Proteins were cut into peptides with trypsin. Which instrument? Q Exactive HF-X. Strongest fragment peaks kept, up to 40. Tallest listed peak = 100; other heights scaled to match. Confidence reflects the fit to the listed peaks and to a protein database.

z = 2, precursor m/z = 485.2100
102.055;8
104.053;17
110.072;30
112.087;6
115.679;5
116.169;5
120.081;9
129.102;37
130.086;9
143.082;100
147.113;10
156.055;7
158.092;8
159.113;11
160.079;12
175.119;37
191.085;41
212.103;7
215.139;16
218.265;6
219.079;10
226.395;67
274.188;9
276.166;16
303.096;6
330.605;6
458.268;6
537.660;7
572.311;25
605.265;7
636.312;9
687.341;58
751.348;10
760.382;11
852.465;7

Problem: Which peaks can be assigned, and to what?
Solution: imm(M) at 104.05; imm(R-17) at 112.09; y1-17 at 158.09; y1 at 175.12; a2 at 191.09; b2 at 219.08; y2 at 274.19; y5-64 at 572.31; y5 at 636.31; y6-64 at 687.34; y6 at 751.35

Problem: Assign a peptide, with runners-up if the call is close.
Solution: SMDNM[+15.9949]TVR
How sure: 95%

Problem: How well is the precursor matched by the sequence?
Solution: Referenced to the computed m/z of 485.2101, the error is -0.1 ppm.

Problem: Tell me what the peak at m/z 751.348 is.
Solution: That's y6 at m/z 751.348, in other words the last 6 residues (DNMTVR), charge 1+.

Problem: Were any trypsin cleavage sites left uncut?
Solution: Missed cleavages: none.

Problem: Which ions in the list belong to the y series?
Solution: y1, y2, y5 and y6.